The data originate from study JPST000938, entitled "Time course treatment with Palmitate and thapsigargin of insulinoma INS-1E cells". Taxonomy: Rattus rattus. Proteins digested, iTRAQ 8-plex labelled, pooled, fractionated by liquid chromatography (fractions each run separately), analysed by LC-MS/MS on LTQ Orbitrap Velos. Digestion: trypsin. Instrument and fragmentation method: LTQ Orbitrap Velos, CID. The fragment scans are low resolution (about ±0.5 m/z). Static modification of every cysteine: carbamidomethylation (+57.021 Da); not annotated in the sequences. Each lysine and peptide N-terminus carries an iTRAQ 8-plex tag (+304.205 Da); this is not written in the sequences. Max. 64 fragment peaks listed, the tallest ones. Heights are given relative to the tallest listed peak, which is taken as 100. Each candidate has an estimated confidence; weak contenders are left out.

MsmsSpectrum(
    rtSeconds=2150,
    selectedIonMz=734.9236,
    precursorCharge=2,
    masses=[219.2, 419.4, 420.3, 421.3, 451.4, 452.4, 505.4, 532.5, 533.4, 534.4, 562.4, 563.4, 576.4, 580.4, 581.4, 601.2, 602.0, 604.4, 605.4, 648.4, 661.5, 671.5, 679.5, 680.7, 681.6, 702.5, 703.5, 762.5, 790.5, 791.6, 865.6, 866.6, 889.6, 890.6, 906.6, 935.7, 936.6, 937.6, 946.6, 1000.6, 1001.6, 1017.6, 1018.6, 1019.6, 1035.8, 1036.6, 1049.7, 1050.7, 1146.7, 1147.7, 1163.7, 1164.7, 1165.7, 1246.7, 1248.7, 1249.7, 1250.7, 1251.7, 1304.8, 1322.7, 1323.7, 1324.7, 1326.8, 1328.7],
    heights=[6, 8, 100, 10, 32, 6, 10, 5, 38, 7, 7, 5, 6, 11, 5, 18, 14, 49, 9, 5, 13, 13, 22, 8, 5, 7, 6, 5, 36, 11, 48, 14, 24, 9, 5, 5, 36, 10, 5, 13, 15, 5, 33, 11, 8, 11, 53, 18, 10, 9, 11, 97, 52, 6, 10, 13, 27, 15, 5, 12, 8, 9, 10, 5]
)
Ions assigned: 451.4 y1 +K, 580.4 y2 +E, 679.5 y3 +V, 865.6 y5 +GE, 936.6 y6 +A, 1049.7 y7 +L, 420.3 b1 +D, 533.4 b2 +L, 604.4 b3 +A, 661.5 b4 +G, 790.5 b5 +E, 889.6 b6 +V, 1018.6 b7 +E, 562.4 y2-H2O, 1000.6 b7-H2O, 505.4 a2, 576.4 a3, 762.5 a5, 421.3 b1 iso1, 452.4 y1 iso1, 534.4 b2 iso1, 581.4 y2 iso1, 605.4 b3 iso1, 680.7 y3 iso1, 791.6 b5 iso1, 866.6 y5 iso1, 890.6 b6 iso1, 937.6 y6 iso1, 1019.6 b7 iso1, 1050.7 y7 iso1
Best candidate: DLAGEVEK
Chance of being right: 0.99
Modified residues: only the fixed ones | Formula: C50[13C]14H109N15[15N]2O21 | Mass error: -4.6 ppm | Intensity explained: 59% | Protein match: AP-1 complex subunit gamma (Ap1g1, A0A8I5Y697) | Location: 165-172